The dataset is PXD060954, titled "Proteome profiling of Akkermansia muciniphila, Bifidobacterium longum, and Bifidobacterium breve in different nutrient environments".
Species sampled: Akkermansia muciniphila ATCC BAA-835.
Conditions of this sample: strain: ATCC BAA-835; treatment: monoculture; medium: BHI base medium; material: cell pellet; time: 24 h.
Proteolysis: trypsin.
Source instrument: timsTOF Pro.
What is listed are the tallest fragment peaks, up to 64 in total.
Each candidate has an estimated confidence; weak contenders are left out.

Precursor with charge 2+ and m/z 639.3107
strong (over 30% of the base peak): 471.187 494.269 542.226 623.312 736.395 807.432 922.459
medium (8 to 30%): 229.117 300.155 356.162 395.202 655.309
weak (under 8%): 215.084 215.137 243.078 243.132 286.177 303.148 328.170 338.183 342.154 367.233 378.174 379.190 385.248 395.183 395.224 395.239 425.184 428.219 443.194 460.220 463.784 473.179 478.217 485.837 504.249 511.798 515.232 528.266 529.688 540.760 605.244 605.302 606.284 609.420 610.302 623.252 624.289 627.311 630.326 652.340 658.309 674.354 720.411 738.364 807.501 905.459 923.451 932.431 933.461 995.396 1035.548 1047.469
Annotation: 338.183 y2 | 395.202 y3 | 494.269 y4 | 623.312 y5 | 736.395 y6 | 807.432 y7 | 922.459 y8 | 1035.548 y9 | 243.078 b2 | 356.162 b3 | 471.187 b4 | 542.226 b5 | 655.309 b6 | 378.174 y3-NH3 | 605.302 y5-H2O | 606.284 y5-NH3 | 215.084 a2 | 328.170 a3 | 443.194 a4 | 627.311 a6 | 215.137 int IE-CO | 229.117 int LD | 243.132 int IE | 300.155 int LDA
Call: C[Pyro-carbamidomethyl]VLDAIEVGYR - moderate, 75% or anything else - very low, 25%
Observed mass: 1276.607 Da